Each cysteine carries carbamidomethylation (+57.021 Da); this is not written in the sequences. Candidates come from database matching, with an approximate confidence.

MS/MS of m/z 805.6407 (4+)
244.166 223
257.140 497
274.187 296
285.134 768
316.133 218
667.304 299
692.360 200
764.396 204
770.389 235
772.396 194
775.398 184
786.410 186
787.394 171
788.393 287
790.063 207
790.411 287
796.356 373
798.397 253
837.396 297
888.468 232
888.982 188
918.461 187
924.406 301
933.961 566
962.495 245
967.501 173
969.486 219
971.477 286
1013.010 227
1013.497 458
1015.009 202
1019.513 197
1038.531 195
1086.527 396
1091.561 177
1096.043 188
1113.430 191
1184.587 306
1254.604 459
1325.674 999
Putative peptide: [+42.0106]-LCSQYGTPVFSAPGHALHPGEPALGEAEER
Match probability: 35%
Alternatives: anything else - 65%
Peaks accounted for: 971.477 y9, 1254.604 y12 +PGE, 788.393 y15++ +ALH, 933.961 y18++ +PGH, 969.486 y19++ +A, 1013.010 y20++ +S, 1086.527 y21++ +F, 1184.587 y23++ +PV, 790.063 y23+++, 316.133 b2 +[+42.0106]-LC

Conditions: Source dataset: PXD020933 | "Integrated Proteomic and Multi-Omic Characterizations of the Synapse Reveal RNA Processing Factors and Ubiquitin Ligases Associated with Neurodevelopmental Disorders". Species listed for the study: Homo sapiens and Mus musculus. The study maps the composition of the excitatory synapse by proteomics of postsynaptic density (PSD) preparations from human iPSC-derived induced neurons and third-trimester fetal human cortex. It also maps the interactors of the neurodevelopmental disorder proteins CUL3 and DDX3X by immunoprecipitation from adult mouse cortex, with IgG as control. The sample: strain: hiPSC-derived induced neurons; material: induced neurons; time: 3 weeks; extract: postsynaptic density fraction. Enzyme: trypsin. Measured on Q Exactive (HCD).